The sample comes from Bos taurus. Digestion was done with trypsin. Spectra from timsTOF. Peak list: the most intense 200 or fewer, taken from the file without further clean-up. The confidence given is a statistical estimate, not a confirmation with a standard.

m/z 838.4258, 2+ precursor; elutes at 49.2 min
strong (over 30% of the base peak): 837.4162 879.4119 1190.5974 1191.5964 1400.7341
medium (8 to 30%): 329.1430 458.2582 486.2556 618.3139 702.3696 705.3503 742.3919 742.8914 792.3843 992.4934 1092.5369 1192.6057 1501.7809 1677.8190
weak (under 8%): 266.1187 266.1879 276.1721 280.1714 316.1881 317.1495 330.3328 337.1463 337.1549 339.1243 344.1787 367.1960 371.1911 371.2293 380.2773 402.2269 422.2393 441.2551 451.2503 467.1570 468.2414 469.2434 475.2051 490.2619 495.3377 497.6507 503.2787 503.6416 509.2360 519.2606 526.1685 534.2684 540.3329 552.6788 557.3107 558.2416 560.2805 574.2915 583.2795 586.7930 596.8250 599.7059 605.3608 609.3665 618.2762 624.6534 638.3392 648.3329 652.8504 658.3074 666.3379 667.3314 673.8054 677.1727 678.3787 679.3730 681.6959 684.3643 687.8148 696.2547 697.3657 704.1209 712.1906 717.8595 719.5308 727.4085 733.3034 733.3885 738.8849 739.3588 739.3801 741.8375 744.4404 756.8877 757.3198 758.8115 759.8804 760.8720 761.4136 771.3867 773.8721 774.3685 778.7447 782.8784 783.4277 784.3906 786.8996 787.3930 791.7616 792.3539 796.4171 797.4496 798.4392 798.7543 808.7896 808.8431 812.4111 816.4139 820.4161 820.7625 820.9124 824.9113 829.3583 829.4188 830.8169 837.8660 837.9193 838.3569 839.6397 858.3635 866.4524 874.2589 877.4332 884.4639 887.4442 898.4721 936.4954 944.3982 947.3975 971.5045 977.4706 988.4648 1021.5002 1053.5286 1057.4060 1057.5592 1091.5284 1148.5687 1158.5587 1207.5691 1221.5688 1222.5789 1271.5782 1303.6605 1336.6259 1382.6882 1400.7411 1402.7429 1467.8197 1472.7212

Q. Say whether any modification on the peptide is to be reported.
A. The answer is no.

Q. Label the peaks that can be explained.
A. 276.1721 y2, 458.2582 a5, 468.2414 b5-H2O, 469.2434 b5-H2O 13C, 486.2556 b5, 519.2606 y4, 586.7930 y11-H2O²⁺, 618.3139 y5, 666.3379 b7-H2O, 684.3643 b7, 705.3503 y6, 742.3919 y14-H2O²⁺, 742.8914 y14-H2O²⁺ 13C, 792.3843 y7, 797.4496 b8, 829.4188 precursor-H2O²⁺, 866.4524 b9-H2O, 879.4119 y8, 884.4639 b9, 971.5045 b10, 992.4934 y9, 1190.5974 y11, 1191.5964 y11 13C, 1192.6057 y11 13C2, 1303.6605 y12, 1382.6882 b14-H2O, 1400.7341 y13, 1501.7809 y14

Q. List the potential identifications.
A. SSTPLPTISSSVENTR 99%

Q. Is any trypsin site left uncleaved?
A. No missed cleavages.

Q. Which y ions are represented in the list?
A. y2, y4, y5, y6, y7, y8, y9, y11, y12, y13 and y14.